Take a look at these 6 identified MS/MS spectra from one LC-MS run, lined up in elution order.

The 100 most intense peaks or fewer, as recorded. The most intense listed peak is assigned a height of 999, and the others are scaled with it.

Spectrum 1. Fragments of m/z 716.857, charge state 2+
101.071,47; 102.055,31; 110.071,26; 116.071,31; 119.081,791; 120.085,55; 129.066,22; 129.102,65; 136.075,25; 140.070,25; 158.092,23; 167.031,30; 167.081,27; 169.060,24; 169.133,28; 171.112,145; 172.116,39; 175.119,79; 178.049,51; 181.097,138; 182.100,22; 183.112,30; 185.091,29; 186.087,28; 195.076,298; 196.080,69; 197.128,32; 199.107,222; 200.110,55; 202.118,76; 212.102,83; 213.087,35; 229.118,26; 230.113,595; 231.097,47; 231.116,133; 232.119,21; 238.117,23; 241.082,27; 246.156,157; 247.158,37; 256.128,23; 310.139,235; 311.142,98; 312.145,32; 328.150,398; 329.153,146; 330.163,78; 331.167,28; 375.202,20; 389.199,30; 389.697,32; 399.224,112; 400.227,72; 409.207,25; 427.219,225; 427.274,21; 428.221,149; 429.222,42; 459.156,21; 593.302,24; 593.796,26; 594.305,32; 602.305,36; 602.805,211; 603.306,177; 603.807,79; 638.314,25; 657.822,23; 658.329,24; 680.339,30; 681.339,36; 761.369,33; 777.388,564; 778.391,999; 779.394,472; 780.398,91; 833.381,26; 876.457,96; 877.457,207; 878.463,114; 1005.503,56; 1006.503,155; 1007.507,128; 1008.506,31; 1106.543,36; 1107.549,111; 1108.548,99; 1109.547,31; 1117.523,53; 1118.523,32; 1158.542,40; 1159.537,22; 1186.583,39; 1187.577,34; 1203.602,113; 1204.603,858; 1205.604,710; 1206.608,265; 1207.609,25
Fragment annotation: 175.119 y1 +R | 246.156 y2 +A | 375.202 y3 +E | 593.302 y5 +AF | 680.339 y6 +S | 777.388 y7 +P | 389.199 y7(2+) | 876.457 y8 +V | 1005.503 y9 +E | 1106.543 y10 +T | 1203.602 y11 +P | 602.305 y11(2+) | 230.113 b2 +TQ | 158.092 y1-17 | 1186.583 y11-17 | 593.796 y11-17(2+) | 657.822 y12-17(2+) | 212.102 b2-18 | 213.087 b2-17 | 310.139 b3-17 | 638.314 b6-18 | 202.118 a2 | 238.117 int PSA-18 | 256.128 int PSA | 328.150 int PTE | 427.219 int PTEV | 101.071 imm(Q) | 102.055 imm(E) | 231.116 b2+i | 232.119 b2+2i | 247.158 y2+i | 311.142 b3-17+i | 312.145 b3-17+2i | 329.153 int PTE+i | 658.329 y12-17(2+)+i | 1187.577 y11-17+i
Proposed peptide: TQPTEVPSAFEAR
ID confidence: secure, 99%
Not ruled out: none

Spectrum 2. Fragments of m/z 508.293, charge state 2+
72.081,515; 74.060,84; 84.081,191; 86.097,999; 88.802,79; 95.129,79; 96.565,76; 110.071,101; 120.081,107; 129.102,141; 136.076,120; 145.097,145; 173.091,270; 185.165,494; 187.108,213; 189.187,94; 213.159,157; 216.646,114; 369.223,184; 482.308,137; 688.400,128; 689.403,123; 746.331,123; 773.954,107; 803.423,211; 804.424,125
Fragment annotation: 688.400 y6 | 803.423 y7 +D | 213.159 b2 +IV | 185.165 a2 | 72.081 imm(V) | 74.060 imm(T) | 86.097 imm(L/I) | 804.424 y7+i
Proposed peptide: IVDVLTEAR
ID confidence: probable, 90%
Not ruled out: none

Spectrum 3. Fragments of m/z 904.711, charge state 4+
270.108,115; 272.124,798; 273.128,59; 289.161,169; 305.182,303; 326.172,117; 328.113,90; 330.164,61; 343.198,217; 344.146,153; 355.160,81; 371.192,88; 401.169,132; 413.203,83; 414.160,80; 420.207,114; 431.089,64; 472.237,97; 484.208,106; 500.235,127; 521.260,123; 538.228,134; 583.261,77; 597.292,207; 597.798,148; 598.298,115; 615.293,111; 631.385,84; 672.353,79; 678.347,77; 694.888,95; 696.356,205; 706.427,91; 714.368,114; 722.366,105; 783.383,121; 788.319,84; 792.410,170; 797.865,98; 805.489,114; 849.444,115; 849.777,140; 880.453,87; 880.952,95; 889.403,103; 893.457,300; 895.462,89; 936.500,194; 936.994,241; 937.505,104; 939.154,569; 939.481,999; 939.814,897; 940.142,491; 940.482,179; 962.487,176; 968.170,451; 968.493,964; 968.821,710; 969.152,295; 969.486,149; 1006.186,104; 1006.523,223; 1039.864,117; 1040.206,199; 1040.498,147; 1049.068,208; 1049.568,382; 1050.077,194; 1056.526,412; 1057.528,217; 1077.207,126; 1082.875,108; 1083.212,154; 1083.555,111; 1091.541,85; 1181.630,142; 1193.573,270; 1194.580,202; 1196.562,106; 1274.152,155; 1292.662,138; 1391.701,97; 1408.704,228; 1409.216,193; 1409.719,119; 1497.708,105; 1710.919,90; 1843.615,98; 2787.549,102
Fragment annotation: 305.182 y3 +GTK | 420.207 y4 +D | 521.260 y5 +T | 792.410 y8 +GTL | 893.457 y9 +T | 1056.526 y10 +Y | 1193.573 y11 +H | 597.292 y11(2+) | 1292.662 y12 +V | 1391.701 y13 +V | 696.356 y13(2+) | 936.500 y18(2+) | 1049.068 y20(2+) +PK | 849.444 y24(3+) | 939.154 y27(3+) +PGD | 968.170 y28(3+) +S | 272.124 b3 +GVD | 371.192 b4 +V | 500.235 b5 +E | 714.368 b7 +TL | 583.261 b6-18 | 783.383 b8-18 | 880.453 b9-18 | 343.198 a4 | 472.237 a5 | 270.108 int PGD | 330.164 int VET | 344.146 int DVE | 273.128 b3+i | 597.798 y11(2+)+i | 598.298 y11(2+)+2i | 849.777 y24(3+)+i | 936.994 y18(2+)+i | 939.481 y27(3+)+i | 939.814 y27(3+)+2i | 940.142 y27(3+)+3i | 1049.568 y20(2+)+i | 1050.077 y20(2+)+2i | 1057.528 y10+i | 1194.580 y11+i
Proposed peptide: GVDVETLSPGDGQTYPKPGQVVVVHYTGTLTDGTK
ID confidence: secure, 99%
Not ruled out: none

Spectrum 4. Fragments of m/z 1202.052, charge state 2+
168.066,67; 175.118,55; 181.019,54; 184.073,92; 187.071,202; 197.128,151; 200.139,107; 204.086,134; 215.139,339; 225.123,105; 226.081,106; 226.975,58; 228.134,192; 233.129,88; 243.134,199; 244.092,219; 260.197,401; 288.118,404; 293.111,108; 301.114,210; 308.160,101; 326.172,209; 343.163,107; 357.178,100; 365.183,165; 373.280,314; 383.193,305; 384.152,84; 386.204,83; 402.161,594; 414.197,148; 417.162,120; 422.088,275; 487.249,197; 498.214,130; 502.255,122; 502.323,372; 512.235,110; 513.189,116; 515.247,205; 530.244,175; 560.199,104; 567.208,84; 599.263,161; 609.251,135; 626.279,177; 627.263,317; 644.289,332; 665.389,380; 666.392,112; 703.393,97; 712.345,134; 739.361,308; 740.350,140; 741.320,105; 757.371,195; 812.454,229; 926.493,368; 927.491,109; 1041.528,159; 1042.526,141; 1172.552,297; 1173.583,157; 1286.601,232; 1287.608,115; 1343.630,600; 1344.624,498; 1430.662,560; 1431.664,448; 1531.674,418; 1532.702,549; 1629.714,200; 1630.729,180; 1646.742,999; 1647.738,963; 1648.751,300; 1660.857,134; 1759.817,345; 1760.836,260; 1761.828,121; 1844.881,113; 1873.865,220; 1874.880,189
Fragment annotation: 260.197 y2 +LK | 373.280 y3 +I | 502.323 y4 +E | 665.389 y5 +Y | 812.454 y6 +F | 926.493 y7 +N | 1041.528 y8 +D | 1172.552 y9 +M | 1286.601 y10 +N | 1343.630 y11 +G | 1430.662 y12 +S | 1646.742 y14 +DT | 1759.817 y15 +I | 1873.865 y16 +N | 243.134 b2 +EI | 530.244 b5 +TGE | 644.289 b6 +N | 757.371 b7 +I | 1629.714 y14-17 | 225.123 b2-18 | 326.172 b3-18 | 383.193 b4-18 | 512.235 b5-18 | 626.279 b6-18 | 627.263 b6-17 | 739.361 b7-18 | 740.350 b7-17 | 215.139 a2 | 187.071 int GE | 200.139 int NI-28 | 226.081 int EN-18 | 228.134 int NI | 244.092 int EN | 288.118 int TGE | 293.111 int YE | 301.114 int GEN | 343.163 int NID | 357.178 int ENI | 402.161 int TGEN | 414.197 int GENI | 666.392 y5+i | 927.491 y7+i | 1042.526 y8+i | 1287.608 y10+i | 1344.624 y11+i | 1431.664 y12+i | 1630.729 y14-17+i | 1647.738 y14+i | 1648.751 y14+2i | 1874.880 y16+i
Proposed peptide: EITGENIDTSGNMDNFYEILK
ID confidence: secure, 99%
Not ruled out: none

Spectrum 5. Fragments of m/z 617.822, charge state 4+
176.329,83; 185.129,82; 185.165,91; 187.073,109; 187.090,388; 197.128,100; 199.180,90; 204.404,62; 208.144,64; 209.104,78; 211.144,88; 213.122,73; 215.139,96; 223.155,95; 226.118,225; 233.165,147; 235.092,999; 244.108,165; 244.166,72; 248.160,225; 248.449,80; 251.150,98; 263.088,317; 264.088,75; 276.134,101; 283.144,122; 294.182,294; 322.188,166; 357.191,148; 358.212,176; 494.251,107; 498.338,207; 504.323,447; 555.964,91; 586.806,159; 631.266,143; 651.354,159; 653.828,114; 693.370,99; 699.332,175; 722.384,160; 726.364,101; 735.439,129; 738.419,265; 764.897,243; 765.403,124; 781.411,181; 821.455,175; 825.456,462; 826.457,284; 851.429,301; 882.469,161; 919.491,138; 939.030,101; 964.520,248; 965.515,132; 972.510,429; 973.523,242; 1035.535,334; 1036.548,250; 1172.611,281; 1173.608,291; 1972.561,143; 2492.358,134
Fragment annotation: 248.160 y2 +TK | 651.354 y5 +FQQ | 722.384 y6 +A | 851.429 y7 +E | 964.520 y8 +I | 1035.535 y9 +A | 1172.611 y10 +H | 586.806 y10(2+) | 764.897 y13(2+) +GWL | 821.455 y14(2+) +L | 919.491 y16(2+) +PV | 631.266 b7 | 358.212 y3-18 | 322.188 int LHA | 357.191 int LGW | 494.251 int GWLH | 765.403 y13(2+)+i | 965.515 y8+i | 1173.608 y10+i
Proposed peptide: GASDDKGPVLGWLHAIEAFQQTK
ID confidence: probable, 90%
Not ruled out: none

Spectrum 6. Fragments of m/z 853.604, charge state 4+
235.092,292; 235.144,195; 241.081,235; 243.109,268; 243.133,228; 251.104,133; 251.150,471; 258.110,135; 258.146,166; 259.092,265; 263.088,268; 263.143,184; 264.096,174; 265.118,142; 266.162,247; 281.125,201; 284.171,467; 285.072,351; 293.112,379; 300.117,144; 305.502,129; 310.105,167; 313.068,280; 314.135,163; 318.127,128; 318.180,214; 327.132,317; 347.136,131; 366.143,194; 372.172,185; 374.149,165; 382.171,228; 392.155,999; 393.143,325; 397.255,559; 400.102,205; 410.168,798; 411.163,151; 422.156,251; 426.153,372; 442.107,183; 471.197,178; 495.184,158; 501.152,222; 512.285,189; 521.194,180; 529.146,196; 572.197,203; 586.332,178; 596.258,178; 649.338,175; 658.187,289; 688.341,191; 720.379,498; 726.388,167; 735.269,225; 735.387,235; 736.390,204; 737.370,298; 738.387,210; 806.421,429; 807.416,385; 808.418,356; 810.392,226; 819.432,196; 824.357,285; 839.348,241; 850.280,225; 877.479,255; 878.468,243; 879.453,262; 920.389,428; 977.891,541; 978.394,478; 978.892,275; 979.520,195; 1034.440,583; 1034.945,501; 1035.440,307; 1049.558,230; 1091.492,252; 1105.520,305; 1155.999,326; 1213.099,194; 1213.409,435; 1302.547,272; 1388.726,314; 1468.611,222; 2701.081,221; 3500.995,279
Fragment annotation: 284.171 y2 +HK | 397.255 y3 +I | 512.285 y4 +D | 649.338 y5 +H | 720.379 y6 +A | 819.432 y7 +V | 1105.520 y9 +HC(+45.99) | 1468.611 y12 +C(+45.99)VD | 920.389 y15(2+) +YAH | 977.891 y16(2+) +D | 1034.440 y17(2+) +I | 243.109 b2 +QN | 266.162 y2-18 | 1302.547 y11-17 | 327.132 b3-17 | 1213.409 b10-18 | 300.117 int TES-18 | 318.127 int TES | 400.102 int SC(+45.99)Y | 422.156 int YEE | 442.107 int C(+45.99)YE | 529.146 int ESC(+45.99)Y | 978.394 y16(2+)+i | 978.892 y16(2+)+2i | 1034.945 y17(2+)+i | 1035.440 y17(2+)+2i
Proposed peptide: QNTTESC(+45.99)YEELIDYAHC(+45.99)VDHC(+45.99)VAHDIHK
ID confidence: probable, 90%
Not ruled out: none

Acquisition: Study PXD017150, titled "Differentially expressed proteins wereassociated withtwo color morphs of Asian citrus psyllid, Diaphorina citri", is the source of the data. Material from Diaphorina citri was analysed. Whole psyllids cryoground, TCA/acetone precipitation, urea/TEAB resuspension, DTT reduction, MMTS alkylation, trypsin digestion, MCX SPE cleanup; LC-MS/MS on a Q Exactive. The enzyme used for digestion was trypsin. Spectra from Q Exactive.